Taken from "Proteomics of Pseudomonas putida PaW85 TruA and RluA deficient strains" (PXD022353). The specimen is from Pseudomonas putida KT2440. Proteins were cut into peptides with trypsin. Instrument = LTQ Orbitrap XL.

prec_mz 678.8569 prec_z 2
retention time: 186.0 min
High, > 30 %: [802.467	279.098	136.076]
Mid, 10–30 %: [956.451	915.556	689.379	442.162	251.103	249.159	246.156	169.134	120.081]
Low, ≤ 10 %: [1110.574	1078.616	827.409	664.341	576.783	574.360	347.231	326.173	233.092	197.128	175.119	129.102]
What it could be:
1) YDYILDNLSLK, probability 0.75
2) YDYIIDNLSLK, probability 0.25
Leucine and isoleucine cannot be told apart here.
Assigned peaks under the best match:
129.102,y1-18
136.076,imm(Y)
251.103,a2
279.098,b2
347.231,y3
442.162,b3
574.360,y5
689.379,y6
802.467,y7
915.556,y8
1078.616,y9